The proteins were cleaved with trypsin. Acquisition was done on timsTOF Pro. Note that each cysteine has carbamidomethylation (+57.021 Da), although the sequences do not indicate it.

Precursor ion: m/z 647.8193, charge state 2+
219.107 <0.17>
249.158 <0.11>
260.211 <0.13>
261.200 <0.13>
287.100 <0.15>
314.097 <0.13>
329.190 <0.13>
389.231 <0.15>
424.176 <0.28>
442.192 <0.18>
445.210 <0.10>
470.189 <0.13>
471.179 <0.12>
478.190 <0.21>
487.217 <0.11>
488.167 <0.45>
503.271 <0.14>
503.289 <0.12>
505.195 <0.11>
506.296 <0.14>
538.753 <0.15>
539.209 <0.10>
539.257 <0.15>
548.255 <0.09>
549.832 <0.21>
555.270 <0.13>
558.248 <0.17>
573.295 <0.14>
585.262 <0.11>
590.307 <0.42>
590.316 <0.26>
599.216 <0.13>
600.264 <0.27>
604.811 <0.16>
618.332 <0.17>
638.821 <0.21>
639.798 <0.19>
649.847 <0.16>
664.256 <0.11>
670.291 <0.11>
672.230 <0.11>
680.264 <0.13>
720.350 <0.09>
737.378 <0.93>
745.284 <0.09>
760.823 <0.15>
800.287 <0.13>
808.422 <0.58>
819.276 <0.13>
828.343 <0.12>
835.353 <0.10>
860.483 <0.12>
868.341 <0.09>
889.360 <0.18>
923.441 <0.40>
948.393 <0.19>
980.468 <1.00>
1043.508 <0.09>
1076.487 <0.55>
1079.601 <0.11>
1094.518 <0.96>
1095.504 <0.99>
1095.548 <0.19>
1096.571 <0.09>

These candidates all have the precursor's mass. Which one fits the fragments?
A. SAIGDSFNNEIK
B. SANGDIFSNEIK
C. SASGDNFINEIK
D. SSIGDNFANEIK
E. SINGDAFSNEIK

SINGDAFSNEIK (E). b and y ions matched to peaks: 1 for A, 4 for B, 1 for C, 1 for D and 9 for E.

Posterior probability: 99%
Labelled peaks: {"y4": 503.289, "y5": 590.316, "y6": 737.378, "y7": 808.422, "y8": 923.441, "y9": 980.468, "y10": 1094.518, "b5": 487.217, "b6": 558.248, "y5-NH3": 573.295, "y6-NH3": 720.350, "y10-H2O": 1076.487, "y10-H2O++": 538.753, "y10-NH3++": 539.257, "b5-NH3": 470.189, "b9-NH3": 889.360, "prec-H2O++": 638.821, "int NGD": 287.100}